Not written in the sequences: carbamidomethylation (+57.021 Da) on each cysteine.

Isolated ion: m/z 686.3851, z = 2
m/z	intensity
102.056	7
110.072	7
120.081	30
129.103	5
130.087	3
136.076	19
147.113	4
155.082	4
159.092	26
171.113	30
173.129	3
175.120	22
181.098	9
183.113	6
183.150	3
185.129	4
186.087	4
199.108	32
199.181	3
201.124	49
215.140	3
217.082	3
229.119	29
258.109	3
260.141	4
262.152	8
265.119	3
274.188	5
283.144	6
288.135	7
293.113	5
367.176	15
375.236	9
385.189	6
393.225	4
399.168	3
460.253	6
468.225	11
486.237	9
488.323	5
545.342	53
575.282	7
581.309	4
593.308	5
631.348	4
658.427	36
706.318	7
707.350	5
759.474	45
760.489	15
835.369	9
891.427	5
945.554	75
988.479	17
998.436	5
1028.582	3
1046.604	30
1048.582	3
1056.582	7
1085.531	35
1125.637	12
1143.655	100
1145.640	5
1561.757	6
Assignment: VEPTWTLGLLSR
Reliability: almost certain, 99%
Next best: nothing close
PTMs: none
Formula: C63H102N16O18
Error: -0.1 ppm
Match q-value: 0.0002
Protein match: Heterokaryon incompatibility domain-containing protein (SMACR_08522, A0A8S8ZHQ2)
Protein positions: 89-100
Precursor neutral mass: 1370.756 Da
Order taken from the database: V1-E2
Ions assigned:
imm(E): 102.06
imm(W): 159.09
int(LG): 171.11
y(1): 175.12
int(PT-H2O): 181.10
int(PT): 199.11
a(2): 201.12
int(TL): 215.14
b(2): 229.12
int(TW-CO): 260.14
y(2): 262.15
int(TW): 288.14
int(PTW-H2O): 367.18
y(3): 375.24
int(PTW): 385.19
int(PTWT): 486.24
y(4): 488.32
y(5): 545.34
y(6): 658.43
y(7): 759.47
y(8): 945.55
y(9)-H2O: 1028.58
y(9): 1046.60
y(10)-H2O: 1125.64
y(10): 1143.66

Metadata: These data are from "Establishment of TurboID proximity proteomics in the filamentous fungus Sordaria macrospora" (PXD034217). Derived from Sordaria macrospora. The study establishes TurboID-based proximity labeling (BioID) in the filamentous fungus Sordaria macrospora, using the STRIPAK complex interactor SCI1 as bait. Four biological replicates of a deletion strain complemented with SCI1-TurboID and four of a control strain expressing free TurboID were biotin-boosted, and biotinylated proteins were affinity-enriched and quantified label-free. Protease for the digest: trypsin. Which instrument? Q Exactive HF. Multiply charged fragments may be listed at their singly charged m/z, since the data were charge-deconvoluted.